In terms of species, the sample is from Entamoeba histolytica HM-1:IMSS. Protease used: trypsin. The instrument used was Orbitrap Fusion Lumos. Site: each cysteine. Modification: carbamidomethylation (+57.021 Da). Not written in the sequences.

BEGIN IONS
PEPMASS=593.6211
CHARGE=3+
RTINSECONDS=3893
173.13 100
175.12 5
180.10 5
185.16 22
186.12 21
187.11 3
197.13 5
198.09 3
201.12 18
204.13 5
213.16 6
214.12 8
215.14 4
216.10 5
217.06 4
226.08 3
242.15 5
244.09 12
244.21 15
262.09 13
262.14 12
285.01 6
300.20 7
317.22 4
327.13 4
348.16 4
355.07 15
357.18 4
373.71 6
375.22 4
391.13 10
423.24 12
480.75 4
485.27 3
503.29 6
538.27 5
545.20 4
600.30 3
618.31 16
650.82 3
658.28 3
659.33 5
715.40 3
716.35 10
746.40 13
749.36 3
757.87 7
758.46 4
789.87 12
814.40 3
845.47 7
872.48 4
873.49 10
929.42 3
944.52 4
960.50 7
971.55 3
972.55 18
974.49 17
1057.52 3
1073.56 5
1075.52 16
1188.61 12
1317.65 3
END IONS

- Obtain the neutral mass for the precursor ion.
  Applying (m/z − 1.00728) × 3 yields 1777.841 Da.

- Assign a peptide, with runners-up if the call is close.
  1. SLM[+15.9949]NELDDVKDQLDK (confidence 0.99)

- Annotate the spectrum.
  y2 +DK 262.14
y3 +L 375.22
y4 +Q 503.29
y5 +D 618.31
y6 +K 746.40
y6++ 373.71
y7 +V 845.47
y7++ 423.24
y8 +D 960.50
y8++ 480.75
y9 +D 1075.52
y9++ 538.27
y10 +L 1188.61
y11 +E 1317.65
y11++ 659.33
y12++ +N 716.35
y13++ +M[+15.9949] 789.87
b2 +SL 201.12
b3 +M[+15.9949] 348.16
y4-H2O 485.27
y5-H2O 600.30
y9-H2O 1057.52
y13-CH4SO++ 757.87
a2 173.13
NE-CO internal 216.10
NE-H2O internal 226.08
QL internal 242.15
NE internal 244.09
M[+15.9949]N internal 262.09
NEL internal 357.18
M[+15.9949]NE internal 391.13